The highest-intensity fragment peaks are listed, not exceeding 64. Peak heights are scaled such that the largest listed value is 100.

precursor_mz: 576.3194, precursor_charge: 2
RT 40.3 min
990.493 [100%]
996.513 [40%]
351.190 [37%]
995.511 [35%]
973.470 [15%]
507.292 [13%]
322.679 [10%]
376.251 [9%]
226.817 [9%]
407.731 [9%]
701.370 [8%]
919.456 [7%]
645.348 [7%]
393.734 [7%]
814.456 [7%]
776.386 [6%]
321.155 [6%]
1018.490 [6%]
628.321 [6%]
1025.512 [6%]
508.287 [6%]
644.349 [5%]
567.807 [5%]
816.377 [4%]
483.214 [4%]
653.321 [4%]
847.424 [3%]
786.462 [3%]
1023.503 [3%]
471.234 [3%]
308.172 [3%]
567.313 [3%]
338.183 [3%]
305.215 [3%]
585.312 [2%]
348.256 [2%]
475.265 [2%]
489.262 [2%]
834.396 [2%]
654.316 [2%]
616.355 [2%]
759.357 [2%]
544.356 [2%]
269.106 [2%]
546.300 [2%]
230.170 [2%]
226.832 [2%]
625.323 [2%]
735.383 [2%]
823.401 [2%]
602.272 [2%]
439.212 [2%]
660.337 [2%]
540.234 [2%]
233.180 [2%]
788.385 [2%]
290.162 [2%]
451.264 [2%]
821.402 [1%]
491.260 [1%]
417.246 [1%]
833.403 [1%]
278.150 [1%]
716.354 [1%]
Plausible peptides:
#1 (tmtpro)-AMHGLYR (0.99)
Modifications: a TMTpro tag on the N-terminus | Molecular formula: C45[13C]7H83N13[15N]2O12S | Theoretical neutral mass: 1150.6242 Da | Precursor error: +0.1 ppm | Share of listed intensity explained: 35% | Cleavages seen: 6 of 6 | Protein: Large ribosomal subunit protein uL6 (rplF, Q6MJ27) | Taxon: Bdellovibrio bacteriovorus | Neutral mass: 1150.624 Da | Order not fixed by the main ion series: none
Fragment assignments:
- 305.215: intact tag
- 308.172: internal HGL
- 321.155: y(2)-NH3
- 338.183: y(2)
- 348.256: a(1)
- 351.190: b(4)++
- 376.251: b(1)
- 407.731: b(5)++
- 439.212: internal MHGL
- 451.264: y(3)
- 471.234: internal HGLY
- 489.262: b(6)++
- 491.260: y(4)-NH3
- 507.292: b(2)
- 508.287: y(4)
- 567.313: prec-H2O++
- 567.807: prec-NH3++
- 616.355: a(3)
- 628.321: y(5)-NH3
- 644.349: b(3)
- 645.348: y(5)
- 701.370: b(4)
- 759.357: y(6)-NH3
- 776.386: y(6)
- 786.462: a(5)
- 814.456: b(5)

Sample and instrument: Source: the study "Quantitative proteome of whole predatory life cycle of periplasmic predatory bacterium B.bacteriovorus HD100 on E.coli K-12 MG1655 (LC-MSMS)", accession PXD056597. Sample from Bdellovibrio bacteriovorus HD100. The sample: strain: HD100 and K-12 MG1655; material: cell pellet; genotype: wild type; medium: Ca/HEPES buffer. Digestion of the proteins employed trypsin. The mass spectrometer used for acquisition was Orbitrap Fusion Lumos.